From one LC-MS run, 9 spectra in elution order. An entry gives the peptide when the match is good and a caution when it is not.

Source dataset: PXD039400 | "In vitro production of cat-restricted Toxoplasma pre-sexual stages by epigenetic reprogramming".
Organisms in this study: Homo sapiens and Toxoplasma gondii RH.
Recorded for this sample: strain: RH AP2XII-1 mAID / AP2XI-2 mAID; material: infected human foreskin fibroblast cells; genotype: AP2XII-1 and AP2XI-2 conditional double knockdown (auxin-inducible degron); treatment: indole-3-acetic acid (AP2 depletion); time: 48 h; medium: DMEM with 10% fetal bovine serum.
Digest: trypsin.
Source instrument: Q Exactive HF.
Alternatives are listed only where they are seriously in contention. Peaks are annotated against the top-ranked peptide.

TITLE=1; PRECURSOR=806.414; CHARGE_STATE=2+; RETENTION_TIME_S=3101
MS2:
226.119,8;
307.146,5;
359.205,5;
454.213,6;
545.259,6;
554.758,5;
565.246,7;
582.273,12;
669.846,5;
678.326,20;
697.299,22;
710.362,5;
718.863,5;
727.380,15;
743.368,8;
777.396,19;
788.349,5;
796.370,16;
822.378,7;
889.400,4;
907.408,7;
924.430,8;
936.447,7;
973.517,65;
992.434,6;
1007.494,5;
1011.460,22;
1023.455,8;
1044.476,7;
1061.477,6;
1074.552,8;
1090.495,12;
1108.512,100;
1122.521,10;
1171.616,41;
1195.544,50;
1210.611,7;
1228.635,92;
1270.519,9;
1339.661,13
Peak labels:
1228.635: y12+
973.517: y9+
1171.616: y11+
678.326: y6+
777.396: y7+
727.380: y14++
1339.661: y13-NH3+
226.119: int PQ
1074.552: y10+
718.863: y14-NH3++
669.846: y13-H2O++
Assignment: ASPQGPTPVVC(+57.02)GSVQK (high)
PTMs: carbamidomethylation on C11 | Bond coverage: 7 of 15 | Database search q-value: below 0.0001 | Measured neutral mass: 1610.813 Da
Further peaks fit a co-eluting peptide: DSSQSPSQVDQFC(+57.02)K, 2+, precursor 806.85. Ions: y2+ 307.146, y3+ 454.213, y4+ 582.273, y5+ 697.299, y6+ 796.370, y7+ 924.430, y8+ 1011.460, y9+ 1108.512, y10+ 1195.544

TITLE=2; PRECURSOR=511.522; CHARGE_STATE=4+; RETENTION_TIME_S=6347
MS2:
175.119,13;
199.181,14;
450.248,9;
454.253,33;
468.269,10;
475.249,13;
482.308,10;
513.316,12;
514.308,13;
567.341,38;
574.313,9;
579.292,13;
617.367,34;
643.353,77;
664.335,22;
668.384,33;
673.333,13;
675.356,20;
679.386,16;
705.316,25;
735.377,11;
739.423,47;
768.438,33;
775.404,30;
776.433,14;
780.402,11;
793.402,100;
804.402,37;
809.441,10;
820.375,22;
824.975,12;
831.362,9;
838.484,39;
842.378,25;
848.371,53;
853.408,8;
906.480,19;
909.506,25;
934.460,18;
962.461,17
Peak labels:
643.353: b6+
804.402: y6+
675.356: y5+
475.249: y3+
175.119: y1+
735.377: b14++
450.248: y7-H2O++
574.313: y4+
Assignment: RATISNPITGDLETVHYR (high)
PTMs: none | Bond coverage: 6 of 17 | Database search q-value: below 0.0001 | Measured neutral mass: 2042.059 Da

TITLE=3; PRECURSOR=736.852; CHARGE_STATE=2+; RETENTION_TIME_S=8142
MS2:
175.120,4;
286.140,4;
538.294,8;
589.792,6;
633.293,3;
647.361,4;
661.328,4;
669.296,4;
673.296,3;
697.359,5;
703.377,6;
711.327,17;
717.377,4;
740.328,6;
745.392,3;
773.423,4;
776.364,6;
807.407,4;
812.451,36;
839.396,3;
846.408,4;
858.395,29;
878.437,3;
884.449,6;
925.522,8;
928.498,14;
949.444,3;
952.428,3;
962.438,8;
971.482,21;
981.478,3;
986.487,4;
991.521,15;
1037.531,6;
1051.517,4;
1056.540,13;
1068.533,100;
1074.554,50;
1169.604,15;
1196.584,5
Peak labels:
1068.533: y9+
858.395: y7+
971.482: y8+
711.327: y6+
1196.584: y10+
175.120: y1+
Assignment: FEQPIFGANYMR (high)
PTMs: none | Bond coverage: 6 of 11 | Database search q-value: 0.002 | Measured neutral mass: 1471.689 Da

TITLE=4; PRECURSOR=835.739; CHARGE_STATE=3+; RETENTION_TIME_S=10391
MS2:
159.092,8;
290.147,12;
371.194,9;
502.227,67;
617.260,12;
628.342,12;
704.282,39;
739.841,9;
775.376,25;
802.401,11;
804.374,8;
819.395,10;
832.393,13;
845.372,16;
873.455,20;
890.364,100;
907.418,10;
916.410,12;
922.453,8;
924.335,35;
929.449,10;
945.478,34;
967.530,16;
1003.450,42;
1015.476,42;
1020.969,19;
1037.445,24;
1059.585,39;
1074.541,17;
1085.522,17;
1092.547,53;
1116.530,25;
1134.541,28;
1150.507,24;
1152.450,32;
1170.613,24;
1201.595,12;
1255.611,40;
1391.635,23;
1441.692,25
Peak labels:
1015.476: b10+
1134.541: y10+
845.372: b8+
Assignment: VPAGFEEDLGVAGEDDQTLQSLSK (low)
Measured neutral mass: 2504.195 Da
Further peaks fit a co-eluting peptide: EVWYFGLHYVDNK, 2+, precursor 835.41. Ions: y6+ 775.376, y8+ 945.478, y9+ 1092.547, y10+ 1255.611, y11+ 1441.692

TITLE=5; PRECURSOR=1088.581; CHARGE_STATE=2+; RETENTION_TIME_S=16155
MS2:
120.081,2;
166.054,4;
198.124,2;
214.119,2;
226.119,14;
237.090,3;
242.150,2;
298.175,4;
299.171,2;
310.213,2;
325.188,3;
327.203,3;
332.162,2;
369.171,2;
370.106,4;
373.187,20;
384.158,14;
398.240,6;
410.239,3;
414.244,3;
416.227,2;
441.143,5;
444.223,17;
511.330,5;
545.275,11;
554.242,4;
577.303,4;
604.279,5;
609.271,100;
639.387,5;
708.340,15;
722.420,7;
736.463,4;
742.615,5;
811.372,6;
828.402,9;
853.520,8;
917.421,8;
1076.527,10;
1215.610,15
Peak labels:
609.271: y5+
373.187: int PQF
444.223: int PQFA
708.340: y6+
384.158: y3+
226.119: int PQ
545.275: y5-CH4SO+
853.520: b8+
722.420: b7-H2O+
398.240: b4+
511.330: b5+
639.387: b6+
166.054: y1+
325.188: int VPQ
237.090: y2+
327.203: b3+
214.119: b2+
299.171: int NIA
242.150: int IQ
310.213: int IVP
120.081: imm(F)
198.124: int PQ-CO
Assignment: VNIAIQTIM(+15.99)NQLIVPQFAM(+15.99) (very high)
PTMs: oxidation on M9 and oxidation on M19 | Bond coverage: 11 of 18 | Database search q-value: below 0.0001 | Measured neutral mass: 2175.147 Da

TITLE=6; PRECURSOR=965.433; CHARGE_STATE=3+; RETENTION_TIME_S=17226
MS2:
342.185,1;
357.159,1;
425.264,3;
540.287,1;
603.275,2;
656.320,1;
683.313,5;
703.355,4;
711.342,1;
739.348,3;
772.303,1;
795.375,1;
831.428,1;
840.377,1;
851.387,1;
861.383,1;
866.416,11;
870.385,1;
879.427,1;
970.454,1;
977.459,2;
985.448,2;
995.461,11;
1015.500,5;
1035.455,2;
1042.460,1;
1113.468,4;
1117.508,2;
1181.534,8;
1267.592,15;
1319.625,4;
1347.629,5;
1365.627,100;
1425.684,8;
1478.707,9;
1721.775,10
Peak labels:
1365.627: y10+
995.461: y7+
866.416: y6+
1721.775: y13+
1478.707: y11+
1181.534: y8+
683.313: y10++
1347.629: y10-H2O+
703.355: y5+
425.264: y3+
739.348: int PMLYAY
977.459: y7-H2O+
1035.455: y16-NH3++
342.185: int PML
540.287: y4+
861.383: y13++
1042.460: b9+
795.375: y12-H2O++
Assignment: SDTPMLYAYMNELPSWEYYDLHR (high)
PTMs: none | Bond coverage: 10 of 22 | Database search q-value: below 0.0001 | Measured neutral mass: 2893.277 Da

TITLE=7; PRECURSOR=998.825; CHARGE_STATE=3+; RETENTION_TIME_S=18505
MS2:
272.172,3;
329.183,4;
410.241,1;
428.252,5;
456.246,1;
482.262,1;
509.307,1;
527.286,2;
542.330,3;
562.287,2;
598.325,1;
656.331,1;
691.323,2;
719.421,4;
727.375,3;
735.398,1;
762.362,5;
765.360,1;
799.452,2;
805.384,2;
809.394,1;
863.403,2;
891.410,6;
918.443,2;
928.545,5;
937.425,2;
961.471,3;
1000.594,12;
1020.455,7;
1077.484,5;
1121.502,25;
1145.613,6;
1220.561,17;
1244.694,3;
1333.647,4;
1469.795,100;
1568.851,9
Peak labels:
1121.502: y10+
1220.561: y11+
1020.455: y9+
891.410: y8+
762.362: y7+
428.252: a5+
1333.647: y12+
727.375: b8+
961.471: b10+
527.286: b6+
562.287: y5+
691.323: y6+
456.246: b5+
598.325: b7+
Assignment: AALEAAAEYADLTTAAQLVTEEAEQESAK (high)
PTMs: none | Bond coverage: 13 of 28 | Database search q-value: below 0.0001 | Measured neutral mass: 2993.453 Da

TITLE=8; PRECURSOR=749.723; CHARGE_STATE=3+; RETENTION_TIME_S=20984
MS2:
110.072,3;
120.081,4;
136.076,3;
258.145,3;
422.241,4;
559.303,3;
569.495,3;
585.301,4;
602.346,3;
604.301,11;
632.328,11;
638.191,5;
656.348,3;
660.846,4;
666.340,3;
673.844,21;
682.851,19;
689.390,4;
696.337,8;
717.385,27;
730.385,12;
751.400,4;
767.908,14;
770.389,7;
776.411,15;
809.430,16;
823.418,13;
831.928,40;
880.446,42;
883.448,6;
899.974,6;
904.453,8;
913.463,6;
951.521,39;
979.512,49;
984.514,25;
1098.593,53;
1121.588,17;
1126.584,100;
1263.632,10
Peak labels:
1126.584: b8+
1098.593: a8+
979.512: b7+
880.446: b6+
831.928: b13++
951.521: a7+
717.385: b5+
984.514: y8+
673.844: b10-H2O++
682.851: b10++
1121.588: y9+
767.908: b12++
823.418: b13-NH3++
730.385: b11-H2O++
632.328: b9++
604.301: b4+
1263.632: b9+
904.453: b14-H2O++
696.337: y5-NH3+
770.389: y6+
913.463: b14++
120.081: imm(F)
689.390: a5+
422.241: y3+
585.301: y4+
136.076: imm(Y)
258.145: y2-NH3+
110.072: imm(H)
Assignment: RWNFIYVFHTLGQYFQK (very high)
PTMs: none | Bond coverage: 11 of 16 | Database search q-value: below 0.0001 | Measured neutral mass: 2246.147 Da

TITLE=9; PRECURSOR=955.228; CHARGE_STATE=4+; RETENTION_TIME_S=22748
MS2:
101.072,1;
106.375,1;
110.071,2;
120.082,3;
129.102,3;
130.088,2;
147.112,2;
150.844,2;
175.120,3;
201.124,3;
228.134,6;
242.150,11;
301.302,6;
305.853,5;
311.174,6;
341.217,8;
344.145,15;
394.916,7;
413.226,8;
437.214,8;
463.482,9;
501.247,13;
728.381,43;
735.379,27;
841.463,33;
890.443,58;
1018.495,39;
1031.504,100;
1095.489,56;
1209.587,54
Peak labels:
1031.504: y9-CH4SO+
1095.489: y9+
1209.587: y21-H2O++
728.381: b6+
1018.495: y17++
841.463: b7+
344.145: int LDD
501.247: int QC(+57.02)VI
242.150: b2+
437.214: y7-H2O++
341.217: b3+
228.134: int QV
129.102: y1-H2O+
147.112: y1+
130.088: y1-NH3+
101.072: imm(Q)
Assignment: LQVQC(+57.02)VILDDVVNTNALVDEIEEIGM(+15.99)TEEEKQK (low)
Measured neutral mass: 3816.883 Da